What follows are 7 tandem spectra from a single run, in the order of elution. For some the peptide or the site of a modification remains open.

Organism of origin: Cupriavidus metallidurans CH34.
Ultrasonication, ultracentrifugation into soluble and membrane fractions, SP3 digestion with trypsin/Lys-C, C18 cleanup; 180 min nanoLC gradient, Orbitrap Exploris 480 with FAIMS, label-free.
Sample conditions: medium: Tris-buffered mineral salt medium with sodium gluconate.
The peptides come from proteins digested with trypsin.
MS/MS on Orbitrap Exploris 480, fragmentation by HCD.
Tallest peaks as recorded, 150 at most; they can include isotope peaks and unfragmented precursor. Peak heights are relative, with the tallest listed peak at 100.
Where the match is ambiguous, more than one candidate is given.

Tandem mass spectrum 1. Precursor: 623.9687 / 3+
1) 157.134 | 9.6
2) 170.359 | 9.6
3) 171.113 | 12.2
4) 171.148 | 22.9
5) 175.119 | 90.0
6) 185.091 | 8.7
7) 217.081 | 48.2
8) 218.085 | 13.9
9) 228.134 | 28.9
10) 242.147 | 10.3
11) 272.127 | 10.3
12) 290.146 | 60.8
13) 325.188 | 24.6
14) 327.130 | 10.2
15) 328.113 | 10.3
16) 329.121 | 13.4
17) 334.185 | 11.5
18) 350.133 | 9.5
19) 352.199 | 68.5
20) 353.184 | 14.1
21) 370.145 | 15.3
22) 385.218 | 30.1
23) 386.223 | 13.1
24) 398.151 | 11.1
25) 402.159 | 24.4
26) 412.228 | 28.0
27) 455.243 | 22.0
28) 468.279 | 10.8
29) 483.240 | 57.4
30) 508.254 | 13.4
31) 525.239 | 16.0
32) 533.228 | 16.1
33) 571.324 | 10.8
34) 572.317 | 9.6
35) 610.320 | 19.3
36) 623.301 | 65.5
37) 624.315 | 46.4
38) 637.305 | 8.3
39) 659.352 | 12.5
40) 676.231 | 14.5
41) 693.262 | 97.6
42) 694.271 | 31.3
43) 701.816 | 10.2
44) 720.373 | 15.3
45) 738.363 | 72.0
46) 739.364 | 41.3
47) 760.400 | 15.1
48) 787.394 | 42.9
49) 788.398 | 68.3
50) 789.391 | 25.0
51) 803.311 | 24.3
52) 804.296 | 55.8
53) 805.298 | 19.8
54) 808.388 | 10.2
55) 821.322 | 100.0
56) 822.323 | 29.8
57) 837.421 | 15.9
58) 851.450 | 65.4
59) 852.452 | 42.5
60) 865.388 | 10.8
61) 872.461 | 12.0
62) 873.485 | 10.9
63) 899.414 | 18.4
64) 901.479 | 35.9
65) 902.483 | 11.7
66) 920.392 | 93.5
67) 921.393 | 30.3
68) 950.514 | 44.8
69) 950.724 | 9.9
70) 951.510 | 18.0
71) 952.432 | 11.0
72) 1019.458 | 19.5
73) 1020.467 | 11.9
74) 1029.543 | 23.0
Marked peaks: 175.119 (y1), 290.146 (y2), 533.228 (y4), 693.262 (y5), 821.322 (y6), 920.392 (y7), 1019.458 (y8), 352.199 (b3), 483.240 (b4), 738.363 (b7), 851.450 (b8), 950.514 (b9), 676.231 (y5-17), 803.311 (y6-18), 804.296 (y6-17), 402.159 (y6-18^2), 334.185 (b3-18), 455.243 (a4), 171.113 (internal-GI), 228.134 (internal-VQ), 468.279 (internal-PTGIV), 694.271 (y5+i), 739.364 (b7+i), 805.298 (y6-17+i), 822.323 (y6+i), 852.452 (b8+i), 921.393 (y7+i), 951.510 (b9+i), 1020.467 (y8+i)
Peptide: ITHMPTGIVVQC(+57.02)QN(+0.98)DR
How sure: 0.98
Mods: carbamidomethylation on C12 and deamidation on N14
Molecular formula: C77H128N24O26S2
Backbone bonds with an ion: 10 of 15
Neutral mass: 1868.884 Da

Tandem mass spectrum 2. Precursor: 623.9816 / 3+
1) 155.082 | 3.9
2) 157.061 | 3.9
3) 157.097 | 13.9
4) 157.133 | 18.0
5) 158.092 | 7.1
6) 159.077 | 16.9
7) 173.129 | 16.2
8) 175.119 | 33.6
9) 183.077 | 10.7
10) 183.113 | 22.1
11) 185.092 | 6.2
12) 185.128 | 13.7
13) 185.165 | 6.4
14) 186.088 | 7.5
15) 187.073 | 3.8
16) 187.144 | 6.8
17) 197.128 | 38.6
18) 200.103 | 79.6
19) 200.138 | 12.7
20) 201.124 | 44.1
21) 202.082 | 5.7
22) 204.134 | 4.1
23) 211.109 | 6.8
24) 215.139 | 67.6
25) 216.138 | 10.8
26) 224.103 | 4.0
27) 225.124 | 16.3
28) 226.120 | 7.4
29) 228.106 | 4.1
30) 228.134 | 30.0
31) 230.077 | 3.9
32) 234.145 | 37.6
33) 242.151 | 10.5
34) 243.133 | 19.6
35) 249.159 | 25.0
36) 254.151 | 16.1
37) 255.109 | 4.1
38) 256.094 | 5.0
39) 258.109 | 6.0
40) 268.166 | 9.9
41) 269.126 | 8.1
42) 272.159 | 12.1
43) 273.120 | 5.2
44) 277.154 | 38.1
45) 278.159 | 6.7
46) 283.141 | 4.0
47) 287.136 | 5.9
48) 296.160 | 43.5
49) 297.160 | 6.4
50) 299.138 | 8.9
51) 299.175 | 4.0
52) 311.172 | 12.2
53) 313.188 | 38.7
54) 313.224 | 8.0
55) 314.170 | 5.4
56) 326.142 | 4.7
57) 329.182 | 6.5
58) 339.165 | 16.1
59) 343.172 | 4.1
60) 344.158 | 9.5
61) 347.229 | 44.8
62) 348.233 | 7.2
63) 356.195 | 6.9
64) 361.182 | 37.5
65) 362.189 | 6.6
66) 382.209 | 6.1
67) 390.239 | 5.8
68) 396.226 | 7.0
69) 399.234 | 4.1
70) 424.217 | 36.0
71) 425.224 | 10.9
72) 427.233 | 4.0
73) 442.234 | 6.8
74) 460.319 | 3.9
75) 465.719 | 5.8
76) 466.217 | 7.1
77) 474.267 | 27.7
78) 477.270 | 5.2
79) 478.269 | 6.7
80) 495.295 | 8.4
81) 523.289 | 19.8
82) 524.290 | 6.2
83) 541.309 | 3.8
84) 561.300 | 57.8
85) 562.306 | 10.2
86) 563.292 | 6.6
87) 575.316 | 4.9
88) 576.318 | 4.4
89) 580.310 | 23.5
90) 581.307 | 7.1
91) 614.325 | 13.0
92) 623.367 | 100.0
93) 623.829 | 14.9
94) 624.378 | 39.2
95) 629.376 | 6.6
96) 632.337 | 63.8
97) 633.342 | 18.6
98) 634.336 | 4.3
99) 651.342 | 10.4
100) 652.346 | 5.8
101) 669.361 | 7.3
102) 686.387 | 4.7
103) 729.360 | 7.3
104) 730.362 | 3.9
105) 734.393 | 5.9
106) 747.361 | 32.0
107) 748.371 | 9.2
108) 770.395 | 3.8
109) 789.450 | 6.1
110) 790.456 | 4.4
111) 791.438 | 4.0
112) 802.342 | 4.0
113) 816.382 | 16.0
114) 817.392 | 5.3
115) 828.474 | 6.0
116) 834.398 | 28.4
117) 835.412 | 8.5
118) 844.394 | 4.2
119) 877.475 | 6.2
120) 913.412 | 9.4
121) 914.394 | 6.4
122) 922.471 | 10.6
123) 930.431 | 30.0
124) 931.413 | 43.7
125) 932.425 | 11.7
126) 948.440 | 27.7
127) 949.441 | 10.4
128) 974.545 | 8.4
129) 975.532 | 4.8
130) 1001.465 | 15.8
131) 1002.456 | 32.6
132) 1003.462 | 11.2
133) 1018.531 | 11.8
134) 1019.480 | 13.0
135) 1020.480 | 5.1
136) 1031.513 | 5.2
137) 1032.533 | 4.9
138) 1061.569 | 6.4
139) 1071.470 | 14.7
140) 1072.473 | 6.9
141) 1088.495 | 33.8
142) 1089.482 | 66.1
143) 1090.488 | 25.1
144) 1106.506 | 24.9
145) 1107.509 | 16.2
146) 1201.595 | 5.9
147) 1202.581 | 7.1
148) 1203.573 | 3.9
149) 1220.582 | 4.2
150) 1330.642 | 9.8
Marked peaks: nothing assigned
Peptide: unknown
Neutral mass: 1868.923 Da

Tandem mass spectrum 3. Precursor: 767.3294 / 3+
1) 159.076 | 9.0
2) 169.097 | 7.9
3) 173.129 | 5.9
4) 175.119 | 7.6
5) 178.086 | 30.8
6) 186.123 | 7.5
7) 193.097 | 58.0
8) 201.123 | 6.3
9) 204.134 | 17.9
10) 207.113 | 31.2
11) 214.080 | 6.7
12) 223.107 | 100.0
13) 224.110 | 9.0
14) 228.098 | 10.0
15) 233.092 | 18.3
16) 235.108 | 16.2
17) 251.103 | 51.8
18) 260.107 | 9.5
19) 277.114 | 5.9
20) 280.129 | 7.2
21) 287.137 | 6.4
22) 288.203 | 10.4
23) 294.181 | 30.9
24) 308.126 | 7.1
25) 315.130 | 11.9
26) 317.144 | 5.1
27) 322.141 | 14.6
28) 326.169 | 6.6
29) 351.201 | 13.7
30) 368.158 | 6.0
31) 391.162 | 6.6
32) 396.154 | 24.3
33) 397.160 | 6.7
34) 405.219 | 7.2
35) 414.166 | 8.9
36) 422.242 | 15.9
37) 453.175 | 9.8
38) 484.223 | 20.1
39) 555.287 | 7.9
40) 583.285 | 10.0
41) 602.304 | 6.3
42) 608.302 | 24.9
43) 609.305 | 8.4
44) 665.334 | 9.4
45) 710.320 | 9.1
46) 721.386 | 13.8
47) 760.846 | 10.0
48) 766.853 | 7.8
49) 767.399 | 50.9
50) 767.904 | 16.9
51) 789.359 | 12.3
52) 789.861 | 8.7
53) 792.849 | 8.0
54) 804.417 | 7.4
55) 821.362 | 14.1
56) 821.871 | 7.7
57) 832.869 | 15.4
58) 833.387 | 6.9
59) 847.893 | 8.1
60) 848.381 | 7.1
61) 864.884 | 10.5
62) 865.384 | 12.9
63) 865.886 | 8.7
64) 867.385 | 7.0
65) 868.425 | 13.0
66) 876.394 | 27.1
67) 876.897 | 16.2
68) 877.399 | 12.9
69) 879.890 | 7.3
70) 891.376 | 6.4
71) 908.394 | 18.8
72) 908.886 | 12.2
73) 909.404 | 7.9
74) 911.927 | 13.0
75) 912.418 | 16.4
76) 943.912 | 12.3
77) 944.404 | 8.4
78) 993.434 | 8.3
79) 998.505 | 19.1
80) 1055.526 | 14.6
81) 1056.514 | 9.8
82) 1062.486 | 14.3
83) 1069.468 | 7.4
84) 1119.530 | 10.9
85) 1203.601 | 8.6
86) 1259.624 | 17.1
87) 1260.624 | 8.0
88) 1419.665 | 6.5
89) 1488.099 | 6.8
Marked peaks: 294.181 (y2), 422.242 (y3), 608.302 (y5), 721.386 (y6), 868.425 (y7), 1119.530 (y9), 792.849 (y13^2), 821.362 (y14^2), 864.884 (y15^2), 908.394 (y16^2), 943.912 (y17^2), 251.103 (b2), 414.166 (b3), 405.219 (y3-17), 998.505 (y8-64), 1055.526 (y9-64), 1259.624 (y11-64), 789.359 (y14-64^2), 876.394 (y16-64^2), 233.092 (b2-18), 396.154 (b3-18), 223.107 (a2), 315.130 (internal-GEQ), 322.141 (internal-SYA), 224.110 (a2+i), 397.160 (b3-18+i), 609.305 (y5+i), 789.861 (y14-64^2+i), 821.871 (y14^2+i), 865.384 (y15^2+i), 865.886 (y15^2+2i), 876.897 (y16-64^2+i), 877.399 (y16-64^2+2i), 1260.624 (y11-64+i)
Peptide: YSYASSGTC(+57.02)GFGH(+57.02)M(+15.99)LGEQFK
How sure: 0.75
Neutral mass: 2298.966 Da

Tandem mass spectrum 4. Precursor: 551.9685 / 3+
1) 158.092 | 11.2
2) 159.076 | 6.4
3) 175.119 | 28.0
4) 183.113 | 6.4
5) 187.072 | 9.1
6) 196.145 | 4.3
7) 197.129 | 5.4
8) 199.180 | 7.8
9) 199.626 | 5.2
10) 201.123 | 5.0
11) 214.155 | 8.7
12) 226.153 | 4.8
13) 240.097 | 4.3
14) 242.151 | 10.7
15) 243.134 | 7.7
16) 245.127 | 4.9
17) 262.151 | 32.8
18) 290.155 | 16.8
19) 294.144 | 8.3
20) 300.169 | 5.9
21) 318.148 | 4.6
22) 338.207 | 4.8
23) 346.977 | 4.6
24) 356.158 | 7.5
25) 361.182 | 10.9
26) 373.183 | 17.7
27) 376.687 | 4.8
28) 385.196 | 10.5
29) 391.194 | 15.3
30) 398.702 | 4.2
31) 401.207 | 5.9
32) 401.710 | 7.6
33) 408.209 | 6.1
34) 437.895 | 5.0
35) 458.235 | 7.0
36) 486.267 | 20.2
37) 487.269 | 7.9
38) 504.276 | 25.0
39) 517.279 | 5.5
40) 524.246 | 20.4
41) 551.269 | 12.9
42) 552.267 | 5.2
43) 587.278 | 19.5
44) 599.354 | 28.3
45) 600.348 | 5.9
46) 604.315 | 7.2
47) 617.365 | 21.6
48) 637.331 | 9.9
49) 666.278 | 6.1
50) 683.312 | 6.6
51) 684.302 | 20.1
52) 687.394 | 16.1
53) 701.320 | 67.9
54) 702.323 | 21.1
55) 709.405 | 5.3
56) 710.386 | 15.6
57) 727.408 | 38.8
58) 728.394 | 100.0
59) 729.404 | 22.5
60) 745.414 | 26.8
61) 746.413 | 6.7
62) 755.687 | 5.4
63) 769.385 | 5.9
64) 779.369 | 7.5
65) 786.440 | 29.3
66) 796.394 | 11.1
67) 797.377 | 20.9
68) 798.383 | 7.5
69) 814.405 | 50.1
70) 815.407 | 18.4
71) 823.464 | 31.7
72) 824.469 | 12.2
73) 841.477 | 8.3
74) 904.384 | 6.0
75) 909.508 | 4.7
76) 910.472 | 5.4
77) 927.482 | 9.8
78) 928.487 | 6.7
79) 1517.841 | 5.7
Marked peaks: nothing assigned
Peptide: unassigned
Neutral mass: 1652.884 Da

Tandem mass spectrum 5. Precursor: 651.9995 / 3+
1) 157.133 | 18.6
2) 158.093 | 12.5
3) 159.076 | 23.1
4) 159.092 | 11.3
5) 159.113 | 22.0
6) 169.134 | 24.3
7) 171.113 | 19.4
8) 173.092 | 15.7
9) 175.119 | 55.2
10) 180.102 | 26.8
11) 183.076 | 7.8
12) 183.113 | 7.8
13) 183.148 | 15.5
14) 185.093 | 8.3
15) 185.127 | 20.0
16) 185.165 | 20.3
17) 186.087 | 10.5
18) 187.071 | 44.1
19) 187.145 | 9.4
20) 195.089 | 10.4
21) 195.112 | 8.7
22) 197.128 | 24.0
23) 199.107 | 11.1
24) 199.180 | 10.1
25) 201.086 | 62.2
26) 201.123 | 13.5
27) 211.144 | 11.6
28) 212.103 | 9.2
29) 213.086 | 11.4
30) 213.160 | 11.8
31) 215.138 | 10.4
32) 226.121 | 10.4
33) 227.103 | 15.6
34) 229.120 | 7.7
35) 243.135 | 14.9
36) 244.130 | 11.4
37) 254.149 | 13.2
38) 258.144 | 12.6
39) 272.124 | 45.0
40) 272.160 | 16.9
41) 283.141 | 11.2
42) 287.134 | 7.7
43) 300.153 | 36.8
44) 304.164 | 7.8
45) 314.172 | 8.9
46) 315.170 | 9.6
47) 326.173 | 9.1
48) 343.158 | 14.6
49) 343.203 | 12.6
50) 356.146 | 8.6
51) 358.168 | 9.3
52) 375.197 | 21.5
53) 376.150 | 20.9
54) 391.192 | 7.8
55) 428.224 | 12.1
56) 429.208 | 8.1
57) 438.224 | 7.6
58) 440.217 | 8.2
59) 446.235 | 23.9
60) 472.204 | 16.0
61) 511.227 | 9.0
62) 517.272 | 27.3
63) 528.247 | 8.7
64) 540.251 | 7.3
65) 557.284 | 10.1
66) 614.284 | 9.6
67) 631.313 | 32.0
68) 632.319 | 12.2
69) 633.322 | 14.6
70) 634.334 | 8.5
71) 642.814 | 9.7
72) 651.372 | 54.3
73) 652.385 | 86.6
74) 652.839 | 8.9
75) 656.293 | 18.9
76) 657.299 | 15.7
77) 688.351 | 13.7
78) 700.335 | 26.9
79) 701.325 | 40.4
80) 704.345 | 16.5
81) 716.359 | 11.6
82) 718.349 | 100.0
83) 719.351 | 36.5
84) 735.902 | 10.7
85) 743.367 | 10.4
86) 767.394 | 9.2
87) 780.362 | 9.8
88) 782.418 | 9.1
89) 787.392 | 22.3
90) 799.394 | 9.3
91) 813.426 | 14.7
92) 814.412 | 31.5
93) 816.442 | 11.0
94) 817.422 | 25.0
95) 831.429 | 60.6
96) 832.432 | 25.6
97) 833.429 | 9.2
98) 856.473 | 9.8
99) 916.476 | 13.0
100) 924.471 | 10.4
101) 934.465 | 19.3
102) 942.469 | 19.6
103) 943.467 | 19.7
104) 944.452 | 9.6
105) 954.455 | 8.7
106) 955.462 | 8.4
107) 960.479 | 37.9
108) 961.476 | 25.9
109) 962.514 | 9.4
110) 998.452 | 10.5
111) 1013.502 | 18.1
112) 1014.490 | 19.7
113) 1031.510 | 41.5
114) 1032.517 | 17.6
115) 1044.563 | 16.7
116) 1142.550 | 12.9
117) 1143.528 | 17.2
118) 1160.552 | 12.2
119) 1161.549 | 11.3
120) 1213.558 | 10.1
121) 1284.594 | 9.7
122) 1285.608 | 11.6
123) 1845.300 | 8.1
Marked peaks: 175.119 (y1), 304.164 (y2), 375.197 (y3), 446.235 (y4), 517.272 (y5), 631.313 (y6), 718.349 (y7), 831.429 (y8), 960.479 (y9), 1031.510 (y10), 1142.550 (y11), 1213.558 (y12), 1284.594 (y13), 642.814 (y13^2), 187.071 (b2), 300.153 (b3), 557.284 (b6), 158.093 (y1-17), 287.134 (y2-17), 358.168 (y3-17), 428.224 (y4-18), 429.208 (y4-17), 614.284 (y6-17), 700.335 (y7-18), 701.325 (y7-17), 813.426 (y8-18), 814.412 (y8-17), 942.469 (y9-18), 1013.502 (y10-18), 1014.490 (y10-17), 159.076 (a2), 272.160 (a3), 157.133 (internal-AI-28), 173.092 (internal-AE-28), 183.076 (internal-AE(-18.01)), 183.113 (internal-LS-18), 185.127 (internal-AI), 185.165 (internal-LV-28), 186.087 (internal-NA), 201.086 (internal-AE), 201.123 (internal-LS), 213.160 (internal-LV), 215.138 (internal-EL-28), 243.135 (internal-EL), 258.144 (internal-VSA), 272.124 (internal-AAE), 314.172 (internal-AEL), 343.158 (internal-AAAE), 632.319 (y6+i), 719.351 (y7+i), 832.432 (y8+i), 833.429 (y8+2i), 943.467 (y9-18+i), 961.476 (y9+i), 1032.517 (y10+i), 1285.608 (y13+i)
Peptide: GELVSAIAAE(-18.01)AELSNAAAER
How sure: 0.40
Close rivals: GELVS(-18.01)AIAAEAELSNAAAER 0.30
Localization is not certain.
Neutral mass: 1952.977 Da

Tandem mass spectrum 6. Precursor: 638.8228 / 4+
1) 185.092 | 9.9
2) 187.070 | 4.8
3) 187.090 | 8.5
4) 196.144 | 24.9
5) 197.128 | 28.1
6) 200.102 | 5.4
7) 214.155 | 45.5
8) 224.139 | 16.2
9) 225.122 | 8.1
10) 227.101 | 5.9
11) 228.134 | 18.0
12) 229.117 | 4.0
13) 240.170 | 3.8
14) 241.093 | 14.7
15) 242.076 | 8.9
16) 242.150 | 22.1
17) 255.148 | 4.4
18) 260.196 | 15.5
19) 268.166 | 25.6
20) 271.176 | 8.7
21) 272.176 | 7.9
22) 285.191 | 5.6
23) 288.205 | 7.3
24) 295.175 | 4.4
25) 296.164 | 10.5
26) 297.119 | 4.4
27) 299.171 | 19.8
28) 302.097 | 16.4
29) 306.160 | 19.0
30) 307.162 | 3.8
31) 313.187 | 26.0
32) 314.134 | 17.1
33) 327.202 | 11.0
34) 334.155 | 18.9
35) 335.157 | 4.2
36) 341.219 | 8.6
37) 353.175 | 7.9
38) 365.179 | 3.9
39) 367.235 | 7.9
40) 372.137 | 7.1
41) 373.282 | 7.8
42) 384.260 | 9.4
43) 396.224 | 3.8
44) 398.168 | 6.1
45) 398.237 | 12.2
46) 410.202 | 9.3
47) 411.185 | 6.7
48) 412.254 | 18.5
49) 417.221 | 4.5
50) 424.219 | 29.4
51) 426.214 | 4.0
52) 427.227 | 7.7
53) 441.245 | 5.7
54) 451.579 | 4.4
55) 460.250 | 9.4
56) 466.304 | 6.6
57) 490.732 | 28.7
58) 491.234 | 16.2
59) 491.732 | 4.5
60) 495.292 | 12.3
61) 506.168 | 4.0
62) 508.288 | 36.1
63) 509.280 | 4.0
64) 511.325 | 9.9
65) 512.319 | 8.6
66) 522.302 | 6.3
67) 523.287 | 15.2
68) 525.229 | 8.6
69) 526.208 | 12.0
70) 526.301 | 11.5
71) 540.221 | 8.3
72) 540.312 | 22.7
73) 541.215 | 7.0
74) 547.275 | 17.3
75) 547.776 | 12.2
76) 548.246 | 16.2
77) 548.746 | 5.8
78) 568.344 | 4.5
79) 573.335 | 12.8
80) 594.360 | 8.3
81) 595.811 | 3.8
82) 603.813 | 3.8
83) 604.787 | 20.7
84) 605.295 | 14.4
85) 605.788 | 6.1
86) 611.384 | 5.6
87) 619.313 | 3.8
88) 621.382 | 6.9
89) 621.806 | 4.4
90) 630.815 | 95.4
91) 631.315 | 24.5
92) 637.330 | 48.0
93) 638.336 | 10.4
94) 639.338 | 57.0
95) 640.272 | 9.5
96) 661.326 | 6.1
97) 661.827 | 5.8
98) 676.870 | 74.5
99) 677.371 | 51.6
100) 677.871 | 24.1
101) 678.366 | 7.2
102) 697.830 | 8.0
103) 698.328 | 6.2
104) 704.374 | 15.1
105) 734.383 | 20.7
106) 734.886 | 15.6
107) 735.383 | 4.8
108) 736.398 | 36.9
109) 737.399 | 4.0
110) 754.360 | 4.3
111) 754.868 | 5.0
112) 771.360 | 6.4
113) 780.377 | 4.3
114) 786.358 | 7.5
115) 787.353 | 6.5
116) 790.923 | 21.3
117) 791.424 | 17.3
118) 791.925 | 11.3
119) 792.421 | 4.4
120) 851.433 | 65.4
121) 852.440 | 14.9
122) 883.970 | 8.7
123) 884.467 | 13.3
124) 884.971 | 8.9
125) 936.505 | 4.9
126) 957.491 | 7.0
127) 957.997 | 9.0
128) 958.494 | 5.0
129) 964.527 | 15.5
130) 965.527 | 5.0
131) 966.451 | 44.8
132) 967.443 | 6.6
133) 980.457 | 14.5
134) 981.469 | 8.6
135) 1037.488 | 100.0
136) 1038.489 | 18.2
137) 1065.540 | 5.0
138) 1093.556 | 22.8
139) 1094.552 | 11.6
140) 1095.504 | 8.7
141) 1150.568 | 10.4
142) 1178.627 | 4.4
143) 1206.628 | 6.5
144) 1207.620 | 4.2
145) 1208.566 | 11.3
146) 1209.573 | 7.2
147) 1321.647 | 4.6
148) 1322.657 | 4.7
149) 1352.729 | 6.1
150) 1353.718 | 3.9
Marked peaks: 260.196 (y2), 373.282 (y3), 936.505 (y8), 1352.729 (y11), 676.870 (y11^2), 451.579 (y11^3), 734.383 (y12^2), 790.923 (y13^2), 883.970 (y14^2), 957.491 (y15^2), 241.093 (b3), 372.137 (b4), 540.221 (b6), 786.358 (b8), 460.250 (y8-17^2), 851.433 (prec^3), 677.371 (y11^2+i), 677.871 (y11^2+2i), 734.886 (y12^2+i), 735.383 (y12^2+2i), 791.424 (y13^2+i), 791.925 (y13^2+2i), 792.421 (y13^2+3i), 884.467 (y14^2+i), 884.971 (y14^2+2i), 957.997 (y15^2+i), 958.494 (y15^2+2i)
Peptide: NS(-18.01)GMPAVFWLDPYRPHEAELIK
How sure: 0.30
Neutral mass: 2551.262 Da

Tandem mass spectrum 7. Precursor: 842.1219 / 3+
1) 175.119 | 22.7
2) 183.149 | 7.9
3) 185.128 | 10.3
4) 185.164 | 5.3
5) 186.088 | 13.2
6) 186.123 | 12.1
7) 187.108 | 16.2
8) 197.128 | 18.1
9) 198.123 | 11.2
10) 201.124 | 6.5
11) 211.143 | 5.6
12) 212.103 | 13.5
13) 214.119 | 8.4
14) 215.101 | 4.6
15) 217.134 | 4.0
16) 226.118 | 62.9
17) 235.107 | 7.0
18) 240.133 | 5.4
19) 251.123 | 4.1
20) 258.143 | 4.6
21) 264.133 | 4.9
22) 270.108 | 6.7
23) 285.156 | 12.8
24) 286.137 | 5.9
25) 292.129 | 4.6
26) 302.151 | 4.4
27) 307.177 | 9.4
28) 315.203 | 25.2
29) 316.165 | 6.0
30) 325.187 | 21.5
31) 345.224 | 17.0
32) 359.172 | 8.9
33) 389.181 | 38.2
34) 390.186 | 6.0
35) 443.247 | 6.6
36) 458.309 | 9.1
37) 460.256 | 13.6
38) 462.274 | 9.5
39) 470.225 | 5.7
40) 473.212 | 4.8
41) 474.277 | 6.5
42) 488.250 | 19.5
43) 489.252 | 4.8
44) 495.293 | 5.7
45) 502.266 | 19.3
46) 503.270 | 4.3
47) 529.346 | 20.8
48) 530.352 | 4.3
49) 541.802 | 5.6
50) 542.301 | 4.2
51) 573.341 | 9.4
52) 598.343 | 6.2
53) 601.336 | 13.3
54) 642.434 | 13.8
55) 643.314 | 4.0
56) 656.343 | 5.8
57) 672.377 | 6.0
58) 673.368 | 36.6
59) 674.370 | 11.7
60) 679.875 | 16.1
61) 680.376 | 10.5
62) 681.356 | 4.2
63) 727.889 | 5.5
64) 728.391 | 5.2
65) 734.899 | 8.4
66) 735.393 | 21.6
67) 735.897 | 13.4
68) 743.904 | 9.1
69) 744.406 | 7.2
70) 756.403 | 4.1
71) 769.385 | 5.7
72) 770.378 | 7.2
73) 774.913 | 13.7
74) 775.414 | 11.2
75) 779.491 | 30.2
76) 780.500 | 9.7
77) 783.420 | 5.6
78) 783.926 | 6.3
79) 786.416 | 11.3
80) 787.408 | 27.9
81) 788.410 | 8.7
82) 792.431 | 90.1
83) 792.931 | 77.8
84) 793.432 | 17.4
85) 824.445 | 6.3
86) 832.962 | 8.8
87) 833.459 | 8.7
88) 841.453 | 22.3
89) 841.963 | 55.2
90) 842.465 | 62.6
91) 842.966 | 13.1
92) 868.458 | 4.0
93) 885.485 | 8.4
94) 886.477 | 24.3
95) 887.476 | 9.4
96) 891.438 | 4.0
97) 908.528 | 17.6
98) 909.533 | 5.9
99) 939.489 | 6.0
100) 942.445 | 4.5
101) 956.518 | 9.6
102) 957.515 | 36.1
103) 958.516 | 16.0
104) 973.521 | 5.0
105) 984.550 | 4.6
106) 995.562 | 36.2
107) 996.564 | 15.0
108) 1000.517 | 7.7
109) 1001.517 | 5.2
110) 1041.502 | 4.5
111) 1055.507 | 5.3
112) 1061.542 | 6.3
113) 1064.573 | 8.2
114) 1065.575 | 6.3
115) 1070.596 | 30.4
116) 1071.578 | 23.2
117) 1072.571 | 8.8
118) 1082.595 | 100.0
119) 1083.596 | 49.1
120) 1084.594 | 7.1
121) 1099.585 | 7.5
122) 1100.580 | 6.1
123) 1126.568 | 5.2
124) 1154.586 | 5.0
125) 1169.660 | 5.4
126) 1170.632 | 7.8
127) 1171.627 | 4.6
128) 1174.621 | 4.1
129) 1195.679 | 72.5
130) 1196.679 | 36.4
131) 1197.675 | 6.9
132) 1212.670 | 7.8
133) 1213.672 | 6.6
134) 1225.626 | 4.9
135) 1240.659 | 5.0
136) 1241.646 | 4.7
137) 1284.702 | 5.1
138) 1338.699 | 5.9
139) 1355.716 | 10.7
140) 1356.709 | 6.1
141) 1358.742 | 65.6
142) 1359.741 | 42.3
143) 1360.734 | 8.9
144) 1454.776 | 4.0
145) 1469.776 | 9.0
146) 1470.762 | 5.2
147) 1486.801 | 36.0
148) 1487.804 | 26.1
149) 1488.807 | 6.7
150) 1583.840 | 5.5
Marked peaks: 315.203 (y3), 462.274 (y4), 673.368 (y6), 787.408 (y7), 886.477 (y8), 957.515 (y9), 1070.596 (y10), 1169.660 (y11), 1284.702 (y12), 488.250 (b4), 601.336 (b5), 672.377 (b6), 786.416 (b7), 885.485 (b8), 443.247 (b8^2), 956.518 (b9), 1240.659 (b12), 1355.716 (b13), 1454.776 (b14), 727.889 (b14^2), 201.124 (y2-17), 656.343 (y6-17), 770.378 (y7-17), 1338.699 (y13-17), 769.385 (b7-17), 868.458 (b8-17), 939.489 (b9-17), 235.107 (a2), 460.256 (a4), 573.341 (a5), 1212.670 (a12), 285.156 (internal-ANV), 316.165 (internal-FPA), 359.172 (internal-PNF), 473.212 (internal-NPNF), 495.293 (internal-PIANV), 489.252 (b4+i), 674.370 (y6+i), 728.391 (b14^2+i), 788.410 (y7+i), 887.476 (y8+i), 958.516 (y9+i), 1213.672 (a12+i), 1356.709 (b13+i)
Peptide: DFKPIANVANVAN(+0.98)VIAVNPNFPAK
How sure: 0.55
Close rivals: DFKPIANVAN(+0.98)VANVIAVNPNFPAK 0.45
Localization is not certain.
Neutral mass: 2523.344 Da